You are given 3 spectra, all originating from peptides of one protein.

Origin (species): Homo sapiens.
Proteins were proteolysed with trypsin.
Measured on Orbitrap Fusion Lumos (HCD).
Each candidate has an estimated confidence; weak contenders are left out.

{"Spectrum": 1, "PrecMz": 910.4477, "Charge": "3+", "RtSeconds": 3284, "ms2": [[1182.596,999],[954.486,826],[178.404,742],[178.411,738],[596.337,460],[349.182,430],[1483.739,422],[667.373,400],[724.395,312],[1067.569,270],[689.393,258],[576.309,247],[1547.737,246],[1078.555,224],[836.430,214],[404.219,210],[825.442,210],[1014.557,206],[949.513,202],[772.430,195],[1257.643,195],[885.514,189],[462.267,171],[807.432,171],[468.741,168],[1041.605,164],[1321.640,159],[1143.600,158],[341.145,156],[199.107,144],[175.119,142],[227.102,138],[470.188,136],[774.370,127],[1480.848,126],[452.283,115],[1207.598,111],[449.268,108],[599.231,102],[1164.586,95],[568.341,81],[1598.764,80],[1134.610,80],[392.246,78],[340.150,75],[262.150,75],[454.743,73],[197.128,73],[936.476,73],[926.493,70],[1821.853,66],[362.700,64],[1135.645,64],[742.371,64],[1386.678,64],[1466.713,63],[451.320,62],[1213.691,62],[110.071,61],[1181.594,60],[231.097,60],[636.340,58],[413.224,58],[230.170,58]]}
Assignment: (tmtpro)-SGFAGTEIDPENEELM(ox)LNISSR
Estimated probability: 99%
Assignments:
175.119 y1 +R
262.150 y2 +S
349.182 y3 +S
462.267 y4 +I
576.309 y5 +N
689.393 y6 +L
836.430 y7 +M(ox)
949.513 y8 +L
1078.555 y9 +E
1207.598 y10 +E
1321.640 y11 +N
1547.737 y13 +PE
774.370 y13²⁺
392.246 b1 +(tmtpro)-S
449.268 b2 +G
596.337 b3 +F
667.373 b4 +A
724.395 b5 +G
825.442 b6 +T
954.486 b7 +E
1067.569 b8 +I
1182.596 b9 +D
772.430 y7-CH4SO
885.514 y8-CH4SO
1014.557 y9-CH4SO
1143.600 y10-CH4SO
1257.643 y11-CH4SO
1386.678 y12-CH4SO
1483.739 y13-CH4SO
742.371 y13-CH4SO²⁺
1598.764 y14-CH4SO
807.432 b6-H2O
936.476 b7-H2O
1164.586 b9-H2O
568.341 a3
926.493 a7
199.107 internal PE-CO
227.102 internal PE
231.097 internal TE
341.145 internal PEN
470.188 internal PENE
599.231 internal PENEE

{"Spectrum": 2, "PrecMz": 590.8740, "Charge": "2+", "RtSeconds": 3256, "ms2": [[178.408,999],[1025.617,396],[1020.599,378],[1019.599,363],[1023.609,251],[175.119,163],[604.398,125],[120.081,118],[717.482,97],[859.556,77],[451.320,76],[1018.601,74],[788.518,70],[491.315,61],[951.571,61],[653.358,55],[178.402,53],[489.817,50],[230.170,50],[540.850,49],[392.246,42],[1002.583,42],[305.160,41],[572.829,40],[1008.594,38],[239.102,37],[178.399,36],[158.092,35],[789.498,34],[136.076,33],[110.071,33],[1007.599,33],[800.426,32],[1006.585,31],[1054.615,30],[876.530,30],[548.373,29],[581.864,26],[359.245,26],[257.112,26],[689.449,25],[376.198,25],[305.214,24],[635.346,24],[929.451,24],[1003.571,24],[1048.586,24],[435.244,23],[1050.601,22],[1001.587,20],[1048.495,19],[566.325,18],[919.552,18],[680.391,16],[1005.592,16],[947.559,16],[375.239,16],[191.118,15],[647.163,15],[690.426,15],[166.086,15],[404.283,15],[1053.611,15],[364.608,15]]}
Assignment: (tmtpro)-SVLLAAFR
Estimated probability: 99%
Assignments:
175.119 y1 +R
690.426 y6
789.498 y7 +V
392.246 b1 +(tmtpro)-S
491.315 b2 +V
604.398 b3 +L
717.482 b4 +L
788.518 b5 +A
859.556 b6 +A
158.092 y1-NH3
305.160 y2-NH3
376.198 y3-NH3
581.864 precursor-H2O²⁺
120.081 imm. F
305.214 tag ion

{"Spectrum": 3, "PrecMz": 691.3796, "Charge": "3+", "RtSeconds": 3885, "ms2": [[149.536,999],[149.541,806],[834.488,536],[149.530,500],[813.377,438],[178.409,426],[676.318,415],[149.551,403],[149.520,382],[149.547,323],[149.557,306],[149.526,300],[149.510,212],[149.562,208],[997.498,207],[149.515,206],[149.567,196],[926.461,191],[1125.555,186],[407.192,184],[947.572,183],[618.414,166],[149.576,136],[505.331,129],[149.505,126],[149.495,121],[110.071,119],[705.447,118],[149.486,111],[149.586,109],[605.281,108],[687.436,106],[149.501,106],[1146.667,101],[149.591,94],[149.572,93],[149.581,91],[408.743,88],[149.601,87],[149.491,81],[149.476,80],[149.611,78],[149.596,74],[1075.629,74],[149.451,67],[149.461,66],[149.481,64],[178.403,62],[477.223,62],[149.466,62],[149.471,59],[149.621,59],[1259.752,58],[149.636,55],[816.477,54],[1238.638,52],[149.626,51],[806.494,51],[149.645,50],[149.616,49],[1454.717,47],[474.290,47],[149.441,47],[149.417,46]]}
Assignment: (tmtpro)-SLLSEIQALHAQMNGR
Estimated probability: 99%
Assignments:
477.223 y4
605.281 y5 +Q
676.318 y6 +A
813.377 y7 +H
407.192 y7²⁺
926.461 y8 +L
997.498 y9 +A
1125.555 y10 +Q
1238.638 y11 +I
1454.717 y13 +SE
505.331 b2 +(tmtpro)-SL
618.414 b3 +L
705.447 b4 +S
834.488 b5 +E
947.572 b6 +I
1075.629 b7 +Q
1146.667 b8 +A
1259.752 b9 +L
687.436 b4-H2O
816.477 b5-H2O
806.494 a5
110.071 imm. H

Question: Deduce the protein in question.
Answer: A-kinase anchor protein 9 (AKAP9, Q99996).